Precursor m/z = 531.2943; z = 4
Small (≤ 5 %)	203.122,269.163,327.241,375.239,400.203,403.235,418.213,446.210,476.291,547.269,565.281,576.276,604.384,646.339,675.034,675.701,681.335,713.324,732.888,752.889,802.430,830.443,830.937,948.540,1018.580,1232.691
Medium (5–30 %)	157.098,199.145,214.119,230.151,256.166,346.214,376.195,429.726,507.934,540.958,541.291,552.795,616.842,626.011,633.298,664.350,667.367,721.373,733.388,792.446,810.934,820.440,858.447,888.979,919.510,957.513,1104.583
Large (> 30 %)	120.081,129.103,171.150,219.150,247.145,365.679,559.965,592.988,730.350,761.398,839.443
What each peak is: {"imm F": 120.081, "internal-VG-CO": 129.103, "internal-VG": 157.098, "internal-VV-CO": 171.150, "internal-VV": 199.145, "internal-GVG": 214.119, "a2": 219.150, "internal-TK": 230.151, "b2": 247.145, "internal-VVG": 256.166, "b3": 346.214, "y7^2+": 365.679, "internal-KFV": 375.239, "y3": 376.195, "internal-FVVG": 403.235, "internal-GMTK": 418.213, "y8^2+": 429.726, "internal-TKFV": 476.291, "y14^3+": 507.934, "y15^3+": 540.958, "y15^3+ 13C": 541.291, "y10^2+": 552.795, "y16^3+": 559.965, "y5": 576.276, "y17^3+": 592.988, "y11^2+": 616.842, "y18^3+": 626.011, "y6": 633.298, "y12^2+": 667.367, "y19^3+": 675.034, "y7-NH3": 713.324, "y7": 730.350, "y13^2+": 732.888, "y13^2+ 13C": 733.388, "y14-NH3^2+": 752.889, "y14^2+": 761.398, "y15^2+": 810.934, "y16-H2O^2+": 830.443, "y16-NH3^2+": 830.937, "y16^2+": 839.443, "y8": 858.447, "y17^2+": 888.979, "y9": 957.513, "b10": 1018.580, "y10": 1104.583}
Candidate: VFVVGVGMTKFVKPGAENSR
Estimated probability: 99%
Runners-up: none in contention
Explained intensity: 92% | Organism: Homo sapiens | Order not fixed by the main ion series: A16-E17, N18-R20

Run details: Sample origin: Homo sapiens. Digestion was done with trypsin. Fragmentation was done with HCD.